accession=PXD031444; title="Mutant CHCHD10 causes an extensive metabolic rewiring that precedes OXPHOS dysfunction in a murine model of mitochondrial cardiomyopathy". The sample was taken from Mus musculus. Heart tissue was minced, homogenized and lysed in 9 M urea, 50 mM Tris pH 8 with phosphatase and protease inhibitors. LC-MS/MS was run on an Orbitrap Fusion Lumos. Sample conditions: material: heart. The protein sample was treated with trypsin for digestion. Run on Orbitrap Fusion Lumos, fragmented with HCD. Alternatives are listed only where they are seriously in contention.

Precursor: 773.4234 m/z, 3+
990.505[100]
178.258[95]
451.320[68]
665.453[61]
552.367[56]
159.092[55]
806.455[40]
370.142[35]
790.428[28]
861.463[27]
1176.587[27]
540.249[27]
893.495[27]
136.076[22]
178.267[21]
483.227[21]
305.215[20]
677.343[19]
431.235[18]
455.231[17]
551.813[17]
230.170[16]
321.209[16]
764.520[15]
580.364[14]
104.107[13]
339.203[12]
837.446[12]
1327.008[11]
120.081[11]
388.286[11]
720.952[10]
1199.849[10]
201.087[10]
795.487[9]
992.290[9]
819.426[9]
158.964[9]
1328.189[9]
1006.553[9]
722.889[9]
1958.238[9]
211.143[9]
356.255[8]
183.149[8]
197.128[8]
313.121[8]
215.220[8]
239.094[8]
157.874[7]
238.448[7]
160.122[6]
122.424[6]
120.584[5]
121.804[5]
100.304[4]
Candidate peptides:
1) (tmtpro)-EENLAEWYSQVITK(tmtpro) (very strong, 99%)
Calculated monoisotopic mass: 2317.2451 Da
Share of listed intensity explained: 45%
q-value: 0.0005
Species: Mus musculus
Labelled peaks:
990.505[100] b6
178.258[95] unassigned
451.320[68] y1
665.453[61] y3
552.367[56] y2
159.092[55] Imm-W
806.455[40] unassigned
370.142[35] unassigned
790.428[28] b4
861.463[27] b5
1176.587[27] b7
540.249[27] unassigned
893.495[27] unassigned
136.076[22] Imm-Y
178.267[21] unassigned
483.227[21] unassigned
305.215[20] tag ion
677.343[19] b3
431.235[18] unassigned
455.231[17] unassigned
551.813[17] unassigned
230.170[16] unassigned
321.209[16] unassigned
764.520[15] y4
580.364[14] unassigned
104.107[13] unassigned
339.203[12] unassigned
837.446[12] unassigned
1327.008[11] unassigned
120.081[11] unassigned
388.286[11] unassigned
720.952[10] unassigned
1199.849[10] unassigned
201.087[10] internal AE
795.487[9] unassigned
992.290[9] unassigned
819.426[9] unassigned
158.964[9] unassigned
1328.189[9] unassigned
1006.553[9] unassigned
722.889[9] unassigned
1958.238[9] unassigned
211.143[9] unassigned
356.255[8] unassigned
183.149[8] unassigned
197.128[8] unassigned
313.121[8] unassigned
215.220[8] unassigned
239.094[8] unassigned
157.874[7] unassigned
238.448[7] unassigned
160.122[6] unassigned
122.424[6] unassigned
120.584[5] unassigned
121.804[5] unassigned
100.304[4] unassigned